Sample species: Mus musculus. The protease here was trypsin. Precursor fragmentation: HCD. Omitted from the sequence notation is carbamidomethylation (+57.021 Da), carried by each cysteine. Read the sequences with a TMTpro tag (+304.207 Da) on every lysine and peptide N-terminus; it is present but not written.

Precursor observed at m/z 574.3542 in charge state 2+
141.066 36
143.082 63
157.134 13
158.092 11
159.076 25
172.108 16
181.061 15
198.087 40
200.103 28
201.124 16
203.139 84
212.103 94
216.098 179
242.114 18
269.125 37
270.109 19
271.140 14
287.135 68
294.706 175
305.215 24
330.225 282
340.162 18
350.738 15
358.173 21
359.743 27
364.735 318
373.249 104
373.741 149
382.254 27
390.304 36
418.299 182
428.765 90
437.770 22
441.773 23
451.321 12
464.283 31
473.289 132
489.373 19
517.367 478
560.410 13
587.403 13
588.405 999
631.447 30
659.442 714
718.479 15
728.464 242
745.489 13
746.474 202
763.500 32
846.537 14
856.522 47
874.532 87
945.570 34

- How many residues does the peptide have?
  Residue count: 9.

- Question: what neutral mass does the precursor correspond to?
  From (m/z − 1.00728) × 2 we get 1146.694 Da.

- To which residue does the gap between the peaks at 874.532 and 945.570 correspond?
  The interval measures 71.038 and matches alanine (A), residue mass 71.037.

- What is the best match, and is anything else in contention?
  LVAASQAAL, probability 0.99

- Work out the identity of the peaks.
  internal-AS-H2O 141.066, internal-AA 143.082, internal-AS 159.076, internal-QA-CO 172.108, internal-SQ-H2O 198.087, internal-QA 200.103, y2 203.139, internal-SQ 216.098, internal-ASQ-H2O 269.125, internal-QAA 271.140, internal-ASQ 287.135, intact tag 305.215, internal-AASQ 358.173, a1 390.304, b1 418.299, a2 489.373, b2 517.367, a3 560.410, b3 588.405, a4 631.447, b4 659.442, a5 718.479, b5-H2O 728.464, b5 746.474, a6 846.537, b6-H2O 856.522, b6 874.532, b7 945.570

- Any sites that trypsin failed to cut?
  Missed cleavages: none.

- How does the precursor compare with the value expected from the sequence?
  Taking 574.3539 as the calculated m/z, the error equals +0.5 ppm.